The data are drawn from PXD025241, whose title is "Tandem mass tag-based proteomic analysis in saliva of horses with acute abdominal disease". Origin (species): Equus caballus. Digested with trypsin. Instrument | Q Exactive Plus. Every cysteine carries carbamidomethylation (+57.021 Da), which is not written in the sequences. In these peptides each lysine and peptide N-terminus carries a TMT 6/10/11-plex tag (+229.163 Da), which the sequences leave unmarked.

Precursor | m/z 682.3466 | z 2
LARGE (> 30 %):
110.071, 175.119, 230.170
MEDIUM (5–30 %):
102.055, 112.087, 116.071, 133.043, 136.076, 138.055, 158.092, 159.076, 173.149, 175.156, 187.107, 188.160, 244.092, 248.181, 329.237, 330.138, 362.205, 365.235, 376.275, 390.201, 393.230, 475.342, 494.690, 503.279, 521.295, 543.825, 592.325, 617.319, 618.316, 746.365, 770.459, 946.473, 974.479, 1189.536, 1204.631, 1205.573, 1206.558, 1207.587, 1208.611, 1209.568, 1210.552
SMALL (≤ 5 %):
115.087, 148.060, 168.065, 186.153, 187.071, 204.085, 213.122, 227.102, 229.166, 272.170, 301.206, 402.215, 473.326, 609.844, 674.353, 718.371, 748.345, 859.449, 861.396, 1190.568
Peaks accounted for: tag ion (230.170); y1 (175.119); b1 (390.201); b4 (746.365); Imm-C(cam) (133.043); Imm-R-NH3 (112.087); y6 (618.316); y1-NH3 (158.092); a1 (362.205); y3-NH3 (330.138); Imm-E (102.055); b3 (617.319); b6 (946.473); b2 (503.279); y9 (974.479); int. AGD (244.092); a4 (718.371); y8 (861.396); b5 (859.449)
Assignment: CINEISAGDR (99%)
Mods: only the fixed ones
Chemical formula: C52[13C]4H95N16[15N]O20S
Monoisotopic mass: 1362.6765 Da
Mass error: +1.6 ppm
Share of listed intensity explained: 44%
Cleavages seen: 7 of 9
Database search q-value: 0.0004
From protein: Secretoglobin family 1A member 1 (LOC102150542, A0A3Q2HLK8)
Position in protein: 65-74
Protein's organism: Equus caballus